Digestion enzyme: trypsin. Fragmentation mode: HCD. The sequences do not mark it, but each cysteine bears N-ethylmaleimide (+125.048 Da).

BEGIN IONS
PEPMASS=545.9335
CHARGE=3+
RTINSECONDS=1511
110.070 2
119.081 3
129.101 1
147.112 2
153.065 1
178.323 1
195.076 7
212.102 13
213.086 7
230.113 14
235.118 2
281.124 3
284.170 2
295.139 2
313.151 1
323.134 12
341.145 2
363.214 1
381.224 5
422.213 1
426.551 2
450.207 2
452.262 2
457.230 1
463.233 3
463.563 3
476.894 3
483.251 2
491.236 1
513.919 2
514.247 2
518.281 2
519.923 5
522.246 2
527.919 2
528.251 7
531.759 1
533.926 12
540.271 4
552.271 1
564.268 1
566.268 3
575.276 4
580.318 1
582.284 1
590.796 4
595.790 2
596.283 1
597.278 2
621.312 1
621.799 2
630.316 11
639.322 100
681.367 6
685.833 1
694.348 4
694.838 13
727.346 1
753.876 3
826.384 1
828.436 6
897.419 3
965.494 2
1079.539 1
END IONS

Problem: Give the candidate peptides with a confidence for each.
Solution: [+42.0106]-STQPTNHFTQAPHK, probability 99%

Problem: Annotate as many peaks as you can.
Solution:
639.322: y11++
230.113: internal TQ
694.838: y12-NH3++
212.102: internal TQ-H2O
630.316: y11-H2O++
213.086: b2-H2O+
681.367: y6+
828.436: y7+
381.224: y3+
540.271: y9++
590.796: y10++
694.348: y12-H2O++
753.876: y13++
597.278: internal PTNHF
450.207: internal PTNH
965.494: y8+
110.070: imm(H)
452.262: y4+
147.112: y1+
341.145: b3-H2O+
483.251: y8++
235.118: internal PH
295.139: internal PTN-H2O
426.551: y11+++
284.170: y2+
129.101: y1-H2O+
580.318: y5+
313.151: internal PTN
363.214: y3-H2O+
582.284: y10-NH3++
531.759: y9-NH3++
1079.539: y9+